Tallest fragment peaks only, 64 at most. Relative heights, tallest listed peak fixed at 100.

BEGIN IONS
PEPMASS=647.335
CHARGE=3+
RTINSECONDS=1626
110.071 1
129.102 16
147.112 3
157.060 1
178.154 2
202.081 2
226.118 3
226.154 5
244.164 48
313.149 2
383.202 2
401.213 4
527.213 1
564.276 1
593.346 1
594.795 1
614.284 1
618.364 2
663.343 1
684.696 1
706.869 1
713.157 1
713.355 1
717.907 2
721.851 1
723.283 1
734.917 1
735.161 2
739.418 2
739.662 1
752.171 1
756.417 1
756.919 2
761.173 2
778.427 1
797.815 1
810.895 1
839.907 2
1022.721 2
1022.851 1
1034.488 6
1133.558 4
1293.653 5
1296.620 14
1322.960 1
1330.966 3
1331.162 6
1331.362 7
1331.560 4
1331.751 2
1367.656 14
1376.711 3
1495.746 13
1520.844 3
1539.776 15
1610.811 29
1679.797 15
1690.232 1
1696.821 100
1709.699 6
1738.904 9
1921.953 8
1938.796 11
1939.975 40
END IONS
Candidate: SNKAYVFERDKSVGDPK, 99%
Mods: none | Calculated monoisotopic mass: 1938.9799 Da | Intensity explained: 67% | Protein: SCARB2 protein (SCARB2, A6QQP4) | Residues: 113-129 | Species: Bos taurus | Order not shown by the fragments: S1-N2, F7-S12, V13-D15
Explained peaks: [(147.11, "y1"), (244.16, "y2"), (1376.71, "y12"), (1539.78, "y13"), (1610.81, "y14"), (1738.90, "y15"), (202.08, "b2"), (401.21, "b4"), (564.28, "b5"), (663.34, "b6"), (713.36, "b12²⁺"), (1696.82, "b15"), (129.10, "y1-H2O"), (226.15, "y2-H2O"), (313.15, "b3-NH3"), (383.20, "b4-H2O"), (1679.80, "b15-NH3"), (839.91, "b15-H2O²⁺"), (1939.98, "precursor")]

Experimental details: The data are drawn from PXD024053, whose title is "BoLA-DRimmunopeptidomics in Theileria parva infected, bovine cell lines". Source species: Bos taurus. Digestion protocol: none (no protease).